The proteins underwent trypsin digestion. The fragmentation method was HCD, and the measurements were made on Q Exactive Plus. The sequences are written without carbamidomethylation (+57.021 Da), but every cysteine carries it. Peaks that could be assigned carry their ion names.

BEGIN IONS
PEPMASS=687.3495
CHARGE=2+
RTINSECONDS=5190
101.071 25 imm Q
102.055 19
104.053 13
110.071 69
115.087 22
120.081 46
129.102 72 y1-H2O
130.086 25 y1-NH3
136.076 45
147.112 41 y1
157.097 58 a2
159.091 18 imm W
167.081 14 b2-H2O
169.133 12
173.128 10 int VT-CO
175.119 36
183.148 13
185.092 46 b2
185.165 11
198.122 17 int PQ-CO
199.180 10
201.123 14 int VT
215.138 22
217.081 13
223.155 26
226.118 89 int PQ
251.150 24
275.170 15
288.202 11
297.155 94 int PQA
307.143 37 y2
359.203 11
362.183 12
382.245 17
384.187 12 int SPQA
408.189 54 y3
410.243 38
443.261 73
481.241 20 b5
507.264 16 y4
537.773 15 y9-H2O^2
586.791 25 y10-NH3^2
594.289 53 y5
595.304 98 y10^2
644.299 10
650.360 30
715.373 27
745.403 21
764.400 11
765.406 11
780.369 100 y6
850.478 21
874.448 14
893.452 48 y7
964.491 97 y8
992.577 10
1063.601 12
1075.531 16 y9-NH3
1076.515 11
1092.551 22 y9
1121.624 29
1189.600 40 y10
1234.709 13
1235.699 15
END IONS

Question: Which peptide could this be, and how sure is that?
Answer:
- PSPQAIWSVTCK | 0.99

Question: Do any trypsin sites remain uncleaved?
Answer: Zero missed sites.

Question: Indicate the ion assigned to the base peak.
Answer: m/z 780.369 is identified as y6, representing the last 6 residues (WSVTCK), charge 1+.

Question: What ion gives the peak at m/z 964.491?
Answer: Ion y8 is the peak at m/z 964.491: the last 8 residues (AIWSVTCK), charge 1+.

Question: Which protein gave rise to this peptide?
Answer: Tectonin beta-propeller repeat-containing protein 1 (Tecpr1, Q80VP0), residues 731 to 742.